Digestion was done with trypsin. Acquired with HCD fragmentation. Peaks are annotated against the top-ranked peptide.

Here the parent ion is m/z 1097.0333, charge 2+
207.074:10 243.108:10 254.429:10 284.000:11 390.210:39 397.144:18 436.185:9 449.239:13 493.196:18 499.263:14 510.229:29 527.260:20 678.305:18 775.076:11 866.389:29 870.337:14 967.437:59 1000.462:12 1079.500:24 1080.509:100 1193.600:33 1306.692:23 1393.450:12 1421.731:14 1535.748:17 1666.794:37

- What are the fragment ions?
  449.239 -> y4; 678.305 -> y6; 866.389 -> y8; 967.437 -> y9; 1080.509 -> y10; 1193.600 -> y11; 1306.692 -> y12; 1421.731 -> y13; 1535.748 -> y14; 1666.794 -> y15; 243.108 -> b3; 527.260 -> b6; 1000.462 -> b10; 397.144 -> b5-NH3; 510.229 -> b6-NH3; 870.337 -> b9-NH3; 499.263 -> a6

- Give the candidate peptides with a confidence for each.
  GGQGNIMNDLIITSTNDSTNK
Est. probability: 99%
Could also be: n/a

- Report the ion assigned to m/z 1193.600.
  The peak at m/z 1193.600 comes from y11, that is, the last 11 residues (IITSTNDSTNK), charge 1+.